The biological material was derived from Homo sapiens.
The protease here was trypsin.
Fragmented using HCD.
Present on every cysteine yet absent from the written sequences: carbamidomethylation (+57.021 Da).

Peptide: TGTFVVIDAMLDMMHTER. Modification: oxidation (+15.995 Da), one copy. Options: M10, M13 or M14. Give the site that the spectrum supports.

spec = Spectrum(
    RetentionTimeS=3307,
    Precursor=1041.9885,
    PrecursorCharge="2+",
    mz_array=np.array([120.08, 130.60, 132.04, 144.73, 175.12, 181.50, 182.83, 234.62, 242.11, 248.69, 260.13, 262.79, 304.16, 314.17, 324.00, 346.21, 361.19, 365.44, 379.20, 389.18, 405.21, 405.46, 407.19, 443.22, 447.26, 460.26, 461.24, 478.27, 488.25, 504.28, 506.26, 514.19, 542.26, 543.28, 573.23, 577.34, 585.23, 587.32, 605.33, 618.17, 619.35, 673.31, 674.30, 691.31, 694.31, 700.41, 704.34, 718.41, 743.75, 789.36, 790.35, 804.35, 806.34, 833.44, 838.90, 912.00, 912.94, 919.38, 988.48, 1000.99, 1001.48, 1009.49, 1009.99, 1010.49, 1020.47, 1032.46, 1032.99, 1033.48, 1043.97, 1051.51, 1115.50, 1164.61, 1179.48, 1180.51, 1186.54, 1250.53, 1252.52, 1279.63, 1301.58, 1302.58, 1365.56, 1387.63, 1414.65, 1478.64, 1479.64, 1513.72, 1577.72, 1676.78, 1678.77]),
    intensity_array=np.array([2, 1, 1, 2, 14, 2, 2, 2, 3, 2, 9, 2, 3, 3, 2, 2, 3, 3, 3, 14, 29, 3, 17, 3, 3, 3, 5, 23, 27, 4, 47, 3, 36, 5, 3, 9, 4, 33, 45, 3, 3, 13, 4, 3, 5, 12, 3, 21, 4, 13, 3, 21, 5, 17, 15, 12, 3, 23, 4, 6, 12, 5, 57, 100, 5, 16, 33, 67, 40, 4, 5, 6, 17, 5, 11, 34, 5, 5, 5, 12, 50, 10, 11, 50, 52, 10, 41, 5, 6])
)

So it is M10: TGTFVVIDAM(ox)LDMMHTER. The observation of y6 at 804.35, y7 at 919.38 and y8 at 1032.46 is consistent with M10 and inconsistent with M13. The ions y6 at 804.35, y7 at 919.38 and y8 at 1032.46 fit M10 and not M14.

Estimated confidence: 99%
What each peak is: 120.08 Imm-F; 175.12 y1; 242.11 b3-18; 260.13 b3; 304.16 y2; 379.20 a4; 389.18 b4-18; 405.21 y3; 407.19 b4; 478.27 a5; 488.25 b5-18; 506.26 b5; 542.26 y4; 577.34 a6; 587.32 b6-18; 605.33 b6; 673.31 y5; 700.41 b7-18; 718.41 b7; 789.36 y13^2; 804.35 y6; 833.44 b8; 838.90 y14^2; 919.38 y7; 1009.99 precursor-64^2; 1010.49 precursor-64^2 13C; 1032.46 y8; 1032.99 precursor-18^2; 1033.48 precursor-17^2; 1051.51 b10; 1115.50 y9-64; 1164.61 b11; 1179.48 y9; 1186.54 y10-64; 1250.53 y10; 1279.63 b12; 1365.56 y11; 1414.65 y12-64; 1478.64 y12; 1479.64 y12 13C; 1513.72 y13-64; 1577.72 y13; 1676.78 y14; 1678.77 b15